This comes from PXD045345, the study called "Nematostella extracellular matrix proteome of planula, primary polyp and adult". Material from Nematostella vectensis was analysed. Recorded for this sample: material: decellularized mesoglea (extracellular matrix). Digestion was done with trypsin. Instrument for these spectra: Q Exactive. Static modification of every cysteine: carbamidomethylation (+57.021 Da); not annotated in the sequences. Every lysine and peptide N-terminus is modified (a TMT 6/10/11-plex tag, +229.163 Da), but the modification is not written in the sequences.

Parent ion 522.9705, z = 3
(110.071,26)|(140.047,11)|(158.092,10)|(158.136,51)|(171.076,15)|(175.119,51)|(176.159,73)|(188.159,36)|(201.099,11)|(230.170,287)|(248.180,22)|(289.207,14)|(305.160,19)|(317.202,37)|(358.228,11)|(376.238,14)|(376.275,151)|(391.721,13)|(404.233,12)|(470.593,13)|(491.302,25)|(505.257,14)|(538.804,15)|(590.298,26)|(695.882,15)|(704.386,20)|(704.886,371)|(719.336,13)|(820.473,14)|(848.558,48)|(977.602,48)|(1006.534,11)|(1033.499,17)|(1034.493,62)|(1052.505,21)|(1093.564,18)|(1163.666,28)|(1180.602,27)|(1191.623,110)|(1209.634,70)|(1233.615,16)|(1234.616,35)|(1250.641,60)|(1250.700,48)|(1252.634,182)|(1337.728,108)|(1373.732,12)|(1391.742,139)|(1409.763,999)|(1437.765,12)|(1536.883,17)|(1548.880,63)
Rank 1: SSGEEKDK
Certainty: confident
Modified residues: only the fixed ones
Precursor error: +1.7 ppm
Explained intensity: 25%
Order not fixed by the main ion series: G3-E4
Ion assignments:
(110.071,26) ?|(140.047,11) ?|(158.092,10) ?|(158.136,51) ?|(171.076,15) ?|(175.119,51) ?|(176.159,73) ?|(188.159,36) ?|(201.099,11) ?|(230.170,287) intact tag|(248.180,22) ?|(289.207,14) a1|(305.160,19) ?|(317.202,37) b1|(358.228,11) ?|(376.238,14) a2|(376.275,151) y1|(391.721,13) ?|(404.233,12) b2|(470.593,13) ?|(491.302,25) y2|(505.257,14) ?|(538.804,15) b6 2+|(590.298,26) b4|(695.882,15) ?|(704.386,20) ?|(704.886,371) ?|(719.336,13) b5|(820.473,14) ?|(848.558,48) y3|(977.602,48) y4|(1006.534,11) ?|(1033.499,17) ?|(1034.493,62) ?|(1052.505,21) ?|(1093.564,18) ?|(1163.666,28) y6|(1180.602,27) ?|(1191.623,110) b7|(1209.634,70) ?|(1233.615,16) ?|(1234.616,35) ?|(1250.641,60) ?|(1250.700,48) y7|(1252.634,182) ?|(1337.728,108) ?|(1373.732,12) ?|(1391.742,139) ?|(1409.763,999) ?|(1437.765,12) ?|(1536.883,17) ?|(1548.880,63) ?